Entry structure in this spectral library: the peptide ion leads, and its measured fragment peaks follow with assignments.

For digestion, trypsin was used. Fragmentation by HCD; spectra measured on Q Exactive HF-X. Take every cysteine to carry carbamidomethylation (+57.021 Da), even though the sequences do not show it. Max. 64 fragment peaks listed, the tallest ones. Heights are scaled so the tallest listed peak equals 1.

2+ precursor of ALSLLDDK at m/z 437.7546
104.0548 0.02
120.0827 0.03
129.1043 0.07 [y1-H2O]
130.0882 0.03 [y1-NH3]
143.1200 0.11
147.1151 0.10 [y1]
157.1359 0.91 [a2]
159.1152 0.12
171.1154 0.03
173.1311 0.12
175.1220 0.03
183.1154 0.04
185.1314 0.27 [b2]
185.1676 0.69
187.1107 0.07
201.1264 0.16
213.1631 0.19
217.1397 0.02
229.1223 0.02
244.1328 0.02 [y2-H2O]
254.1530 0.04 [b3-H2O]
255.1484 0.08
262.1436 0.27 [y2]
272.1671 0.05 [b3]
273.1788 0.03
282.1854 0.03
296.2020 0.03 [internal LSL-H2O]
300.1969 0.02
301.1996 0.02
314.2111 0.03 [internal LSL]
324.1971 0.03
339.2448 0.02
344.1502 0.04 [internal LDD]
359.1615 0.02 [y3-H2O]
377.1722 0.18 [y3]
386.2632 0.02
402.2803 0.03
429.2417 0.03 [parent-NH3²⁺]
472.3004 0.06
473.2978 0.15
474.2999 0.16
490.2580 0.24 [y4]
533.3208 0.03
544.2697 0.02
572.3672 0.04
573.3685 0.08
603.3438 0.10 [y5]
642.3912 0.02
643.3913 0.02
646.4046 0.03
658.3999 0.05
659.4005 0.31
660.4029 0.72
661.4055 1.00
672.3685 0.03 [y6-H2O]
687.4367 0.04
690.3766 0.66 [y6]
700.3616 0.03
703.4080 0.03
704.3800 0.03
759.4727 0.04
760.4758 0.10
775.4037 0.02
803.4620 0.03 [y7]
How sure: 99%

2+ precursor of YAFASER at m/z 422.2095
101.0727 0.05
120.0829 0.13 [F immonium]
129.1044 0.18
136.0778 0.97 [Y immonium]
147.1152 0.08
157.0992 0.17
165.1029 0.10
171.1514 0.06
173.1311 0.38
175.1213 0.22 [y1]
185.0946 0.11
192.1049 0.16
201.1264 0.06
207.1160 0.28 [a2]
220.6372 0.06
226.1221 0.27
234.1497 0.06
234.6356 0.11
235.1104 0.09 [b2]
235.1335 0.05
237.1270 0.17
243.1502 0.07
265.1229 0.06
269.1637 0.06
284.6677 0.06
300.9411 0.06
312.1711 0.30
329.1982 0.35
339.2080 0.27
340.1655 0.07
356.2352 0.06
357.2298 0.09
370.7098 0.06
376.1971 0.05
379.7175 0.14
391.2007 0.08 [y3]
430.2474 0.11
438.2776 0.10
451.2371 0.13
453.2503 0.08
462.2376 0.16 [y4]
468.2639 0.53
469.2601 0.36
487.2696 0.92
489.2863 0.07
542.3141 0.07
553.3541 0.07
564.3230 0.25
568.3293 0.25
569.3228 0.06
578.3020 0.22
581.3495 0.75
586.3396 1.00
590.3344 0.16
609.3084 0.34 [y5]
640.3459 0.05
641.3518 0.08
642.3536 0.12
661.3718 0.24
663.3956 0.07
679.3541 0.12
680.3347 0.11
680.4215 0.13
685.4098 0.11
How sure: 98%